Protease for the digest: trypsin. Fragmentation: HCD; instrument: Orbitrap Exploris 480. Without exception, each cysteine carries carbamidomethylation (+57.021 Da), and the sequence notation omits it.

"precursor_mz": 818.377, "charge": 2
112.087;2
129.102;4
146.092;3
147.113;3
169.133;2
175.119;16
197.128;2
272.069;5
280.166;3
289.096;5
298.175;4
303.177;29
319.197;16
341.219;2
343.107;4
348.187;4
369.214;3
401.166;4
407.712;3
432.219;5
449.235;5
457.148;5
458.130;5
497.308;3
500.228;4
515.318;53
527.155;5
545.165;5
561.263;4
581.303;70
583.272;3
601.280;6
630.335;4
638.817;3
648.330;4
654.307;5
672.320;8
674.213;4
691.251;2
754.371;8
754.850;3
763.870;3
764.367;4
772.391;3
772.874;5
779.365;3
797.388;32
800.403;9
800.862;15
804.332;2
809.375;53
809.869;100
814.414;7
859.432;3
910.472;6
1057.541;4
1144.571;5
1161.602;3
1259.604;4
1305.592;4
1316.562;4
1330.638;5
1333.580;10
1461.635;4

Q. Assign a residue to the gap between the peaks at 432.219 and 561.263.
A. The gap amounts to 129.044; the matching residue is glutamate (E) at residue mass 129.043.

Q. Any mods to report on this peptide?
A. None.

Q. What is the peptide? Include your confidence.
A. {"QCADSFIPREEQR": "99%"}

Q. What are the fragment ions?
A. 112.087 (immonium R-NH3) | 175.119 (y1) | 272.069 (b2-NH3) | 289.096 (b2) | 303.177 (y2) | 343.107 (b3-NH3) | 407.712 (y6^2) | 432.219 (y3) | 457.148 (b4-H2O) | 458.130 (b4-NH3) | 545.165 (b5-NH3) | 561.263 (y4) | 581.303 (y9^2) | 638.817 (y10^2) | 691.251 (b6-H2O) | 797.388 (y6-NH3) | 804.332 (b7-H2O) | 809.375 (prec-H2O^2) | 809.869 (prec-NH3^2) | 814.414 (y6) | 910.472 (y7-NH3) | 1057.541 (y8-NH3) | 1144.571 (y9-NH3) | 1161.602 (y9) | 1259.604 (y10-NH3) | 1305.592 (a11) | 1316.562 (b11-NH3) | 1330.638 (y11-NH3) | 1333.580 (b11) | 1461.635 (b12)

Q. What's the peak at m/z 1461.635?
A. Ion: b12. m/z: 1461.635. Corresponds to the first 12 residues (QCADSFIPREEQ), charge 1+.

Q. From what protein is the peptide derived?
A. IgE-binding protein (Iap, P03975), residues 200 to 212 (shared; other genes: 3).